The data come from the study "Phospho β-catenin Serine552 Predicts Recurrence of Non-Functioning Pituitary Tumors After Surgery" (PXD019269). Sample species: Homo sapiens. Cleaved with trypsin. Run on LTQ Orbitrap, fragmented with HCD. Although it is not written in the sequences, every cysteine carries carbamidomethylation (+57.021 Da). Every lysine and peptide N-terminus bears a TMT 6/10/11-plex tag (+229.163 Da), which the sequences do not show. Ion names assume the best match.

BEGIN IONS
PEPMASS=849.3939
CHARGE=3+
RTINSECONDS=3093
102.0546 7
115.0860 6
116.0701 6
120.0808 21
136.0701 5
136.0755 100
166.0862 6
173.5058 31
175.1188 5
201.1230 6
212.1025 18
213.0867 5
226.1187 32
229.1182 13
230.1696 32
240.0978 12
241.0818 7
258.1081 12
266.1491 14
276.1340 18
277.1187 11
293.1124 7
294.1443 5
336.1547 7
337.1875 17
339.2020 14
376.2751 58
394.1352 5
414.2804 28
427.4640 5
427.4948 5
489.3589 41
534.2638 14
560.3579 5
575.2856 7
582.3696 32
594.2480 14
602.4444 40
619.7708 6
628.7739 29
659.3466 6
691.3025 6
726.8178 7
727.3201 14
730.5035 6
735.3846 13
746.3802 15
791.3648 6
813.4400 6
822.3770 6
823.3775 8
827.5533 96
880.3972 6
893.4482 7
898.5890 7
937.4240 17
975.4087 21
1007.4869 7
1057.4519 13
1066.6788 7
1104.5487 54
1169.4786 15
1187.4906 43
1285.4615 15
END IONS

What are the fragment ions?
376.2751 [y1]; 489.3589 [y2]; 602.4444 [y3]; 730.5035 [y4]; 827.5533 [y5]; 414.2804 [y5^2]; 898.5890 [y6]; 1066.6788 [y8]; 582.3696 [y9^2]; 575.2856 [b3]; 791.3648 [b5]; 975.4087 [b7-H3PO4]; 1285.4615 [b9-H3PO4]; 266.1491 [internal PPA]; 337.1875 [internal PPAA]; 339.2020 [internal PQL]; 102.0546 [immonium E]; 230.1696 [intact tag]

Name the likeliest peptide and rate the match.
ESESES[+79.9663]DET[+79.9663]PPAAPQLIK - good; else ESES[+79.9663]ESDET[+79.9663]PPAAPQLIK - speculative
Positional isomers that this scan does not fully resolve.

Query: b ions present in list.
b3 and b5.

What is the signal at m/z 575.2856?
Assignment for m/z 575.2856: b3, i.e. the first 3 residues (ESE), charge 1+.

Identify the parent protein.
H/ACA ribonucleoprotein complex subunit DKC1 (DKC1, O60832), residues 450 to 467.

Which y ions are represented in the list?
y1, y2, y3, y4, y5, y6, y8 and y9.